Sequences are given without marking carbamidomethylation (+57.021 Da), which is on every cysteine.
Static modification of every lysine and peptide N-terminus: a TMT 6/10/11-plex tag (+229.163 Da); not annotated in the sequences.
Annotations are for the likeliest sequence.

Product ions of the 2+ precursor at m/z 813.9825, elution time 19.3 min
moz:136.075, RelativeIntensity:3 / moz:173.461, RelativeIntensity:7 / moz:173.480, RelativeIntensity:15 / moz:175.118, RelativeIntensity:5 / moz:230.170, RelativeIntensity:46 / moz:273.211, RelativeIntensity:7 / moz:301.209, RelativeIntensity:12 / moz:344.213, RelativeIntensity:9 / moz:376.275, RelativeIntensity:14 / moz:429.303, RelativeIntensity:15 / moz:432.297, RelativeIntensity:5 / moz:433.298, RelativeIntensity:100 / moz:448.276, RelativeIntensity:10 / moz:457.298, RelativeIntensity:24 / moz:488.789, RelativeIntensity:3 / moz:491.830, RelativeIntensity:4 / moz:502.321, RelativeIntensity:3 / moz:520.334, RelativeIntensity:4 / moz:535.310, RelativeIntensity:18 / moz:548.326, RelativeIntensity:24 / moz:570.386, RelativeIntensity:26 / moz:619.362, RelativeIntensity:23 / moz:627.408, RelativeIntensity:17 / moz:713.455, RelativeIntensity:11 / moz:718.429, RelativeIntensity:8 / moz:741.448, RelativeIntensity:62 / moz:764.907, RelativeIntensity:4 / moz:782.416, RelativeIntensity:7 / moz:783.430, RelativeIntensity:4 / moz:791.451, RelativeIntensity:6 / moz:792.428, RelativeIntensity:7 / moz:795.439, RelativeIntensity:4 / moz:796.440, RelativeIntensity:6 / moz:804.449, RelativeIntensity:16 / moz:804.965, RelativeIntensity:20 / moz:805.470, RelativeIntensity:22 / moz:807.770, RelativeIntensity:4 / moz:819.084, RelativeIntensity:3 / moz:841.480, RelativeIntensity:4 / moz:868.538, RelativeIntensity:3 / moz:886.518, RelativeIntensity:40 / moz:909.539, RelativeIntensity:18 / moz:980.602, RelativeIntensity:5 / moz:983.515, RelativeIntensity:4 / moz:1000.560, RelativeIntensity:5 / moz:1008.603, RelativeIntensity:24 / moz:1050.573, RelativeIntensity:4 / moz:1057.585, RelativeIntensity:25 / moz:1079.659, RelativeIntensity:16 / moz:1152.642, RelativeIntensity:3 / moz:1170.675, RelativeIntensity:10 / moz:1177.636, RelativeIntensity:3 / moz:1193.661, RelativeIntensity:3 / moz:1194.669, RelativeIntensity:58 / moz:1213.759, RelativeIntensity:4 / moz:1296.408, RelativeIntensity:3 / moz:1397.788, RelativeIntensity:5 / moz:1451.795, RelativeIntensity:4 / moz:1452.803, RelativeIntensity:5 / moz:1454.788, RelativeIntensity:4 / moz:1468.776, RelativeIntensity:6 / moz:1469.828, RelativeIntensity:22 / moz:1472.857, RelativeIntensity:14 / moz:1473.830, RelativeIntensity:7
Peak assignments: 230.170 (tag ion), 344.213 (b2), 376.275 (y1), 429.303 (a3), 433.298 (y2), 457.298 (b3), 548.326 (y3), 570.386 (b4), 619.362 (y4), 627.408 (b5), 713.455 (a6), 718.429 (y5), 741.448 (b6), 804.965 (prec-H2O++), 805.470 (prec-NH3++), 886.518 (y7), 909.539 (b8), 1000.560 (y8), 1008.603 (b9), 1057.585 (y9), 1170.675 (y10), 1177.636 (b11-NH3), 1194.669 (b11)
What it could be:
1. GGIIGNPAVAN[+0.9840]GK (prob. 0.99)
PTMs: deamidation on N11
Calculated mass: 1625.9507 Da
Mass error: -0.1 ppm
Explained intensity: 69%
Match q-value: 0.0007
Neutral mass: 1625.950 Da

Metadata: Origin (species): Chlamydomonas reinhardtii. Digested with trypsin. Recorded with HCD fragmentation (instrument: Orbitrap Fusion).